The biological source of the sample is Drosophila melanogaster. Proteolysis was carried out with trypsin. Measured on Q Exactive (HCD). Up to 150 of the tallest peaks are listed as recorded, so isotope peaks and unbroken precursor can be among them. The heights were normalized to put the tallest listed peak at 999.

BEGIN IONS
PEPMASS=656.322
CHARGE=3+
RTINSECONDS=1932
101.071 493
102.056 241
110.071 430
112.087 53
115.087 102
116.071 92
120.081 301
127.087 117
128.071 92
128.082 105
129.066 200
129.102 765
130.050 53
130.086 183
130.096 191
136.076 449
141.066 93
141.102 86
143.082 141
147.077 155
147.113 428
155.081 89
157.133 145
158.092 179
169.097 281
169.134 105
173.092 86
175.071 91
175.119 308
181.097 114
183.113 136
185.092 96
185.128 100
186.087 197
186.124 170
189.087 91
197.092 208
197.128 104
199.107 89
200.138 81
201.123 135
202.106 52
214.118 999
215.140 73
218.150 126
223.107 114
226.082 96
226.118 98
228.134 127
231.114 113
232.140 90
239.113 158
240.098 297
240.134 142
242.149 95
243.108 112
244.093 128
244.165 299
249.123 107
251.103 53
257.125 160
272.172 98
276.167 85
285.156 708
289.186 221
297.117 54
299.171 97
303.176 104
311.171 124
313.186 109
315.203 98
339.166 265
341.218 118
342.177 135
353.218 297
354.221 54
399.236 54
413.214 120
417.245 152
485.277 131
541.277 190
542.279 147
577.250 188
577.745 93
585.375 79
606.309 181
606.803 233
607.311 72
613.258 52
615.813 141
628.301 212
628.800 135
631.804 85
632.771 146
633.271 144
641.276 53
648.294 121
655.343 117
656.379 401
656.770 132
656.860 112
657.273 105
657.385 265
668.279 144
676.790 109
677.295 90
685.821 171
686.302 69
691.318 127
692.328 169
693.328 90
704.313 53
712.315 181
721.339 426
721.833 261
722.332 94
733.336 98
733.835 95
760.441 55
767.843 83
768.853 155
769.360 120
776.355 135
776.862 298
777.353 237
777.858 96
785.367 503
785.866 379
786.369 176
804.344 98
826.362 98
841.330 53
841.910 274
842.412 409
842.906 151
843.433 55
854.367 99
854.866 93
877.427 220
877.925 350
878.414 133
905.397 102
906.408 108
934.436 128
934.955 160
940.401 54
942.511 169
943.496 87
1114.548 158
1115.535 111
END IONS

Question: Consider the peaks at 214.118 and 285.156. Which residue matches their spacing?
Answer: The gap is 71.038, which matches alanine (A), residue mass 71.037.

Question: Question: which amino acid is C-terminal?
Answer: K, that is, lysine.

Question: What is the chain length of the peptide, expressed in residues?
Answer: Number of residues: 18.

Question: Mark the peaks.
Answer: 147.113 y1, 218.150 y2, 289.186 y3, 417.245 y4, 628.301 y11++, 685.821 y12++, 721.339 y13++, 785.367 y14++, 841.910 y15++, 877.427 y16++, 214.118 b2, 285.156 b3, 129.102 y1-H2O, 130.086 y1-NH3, 200.138 y2-H2O, 201.123 y2-NH3, 399.236 y4-H2O, 776.355 y14-H2O++, 197.092 b2-NH3, 648.294 b12-NH3++, 186.124 a2, 299.171 NAL internal, 313.186 ALQ internal, 101.071 imm Q, 102.056 imm E, 110.071 imm H, 112.087 imm R-NH3, 628.800 y11++ M+1, 785.866 y14++ M+1, 786.369 y14++ M+2, 842.412 y15++ M+1, 842.906 y15++ M+2, 877.925 y16++ M+1

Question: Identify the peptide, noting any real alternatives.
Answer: VNALQADEEARDTHQAAK (0.99)